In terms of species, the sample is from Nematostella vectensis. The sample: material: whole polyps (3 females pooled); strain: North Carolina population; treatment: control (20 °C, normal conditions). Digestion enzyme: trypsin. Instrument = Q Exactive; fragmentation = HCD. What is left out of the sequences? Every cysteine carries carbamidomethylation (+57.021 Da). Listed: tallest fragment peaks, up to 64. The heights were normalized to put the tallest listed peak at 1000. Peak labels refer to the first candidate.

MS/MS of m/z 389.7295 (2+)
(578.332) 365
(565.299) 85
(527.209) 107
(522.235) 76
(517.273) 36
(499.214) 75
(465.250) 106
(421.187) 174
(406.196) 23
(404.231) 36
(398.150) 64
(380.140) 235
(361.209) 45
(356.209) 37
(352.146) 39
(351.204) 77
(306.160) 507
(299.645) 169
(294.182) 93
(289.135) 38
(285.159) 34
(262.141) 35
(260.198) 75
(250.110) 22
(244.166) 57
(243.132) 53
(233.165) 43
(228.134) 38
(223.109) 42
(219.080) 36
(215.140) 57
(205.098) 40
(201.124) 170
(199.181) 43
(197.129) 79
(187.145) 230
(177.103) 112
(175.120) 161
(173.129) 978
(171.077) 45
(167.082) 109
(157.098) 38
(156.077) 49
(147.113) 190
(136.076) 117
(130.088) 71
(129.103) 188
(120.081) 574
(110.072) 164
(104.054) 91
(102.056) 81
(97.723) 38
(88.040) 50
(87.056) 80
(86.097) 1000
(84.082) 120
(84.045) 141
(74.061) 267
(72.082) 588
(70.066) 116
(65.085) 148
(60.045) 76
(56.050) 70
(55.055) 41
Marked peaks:
y1 +K: 147.11
y2 +F: 294.18
y3 +G: 351.20
y4 +N: 465.25
y5 +I: 578.33
b2 +SI: 201.12
y1-H2O: 129.10
y1-NH3: 130.09
a1: 60.05
a2: 173.13
int. GF-CO: 177.10
int. GF: 205.10
int. IN: 228.13
int. ING: 285.16
imm. K-NH3: 84.08
imm. L/I: 86.10
imm. N: 87.06
imm. F: 120.08
First choice: SIINGFK
Chance of being right: 0.75
Measured neutral mass: 777.444 Da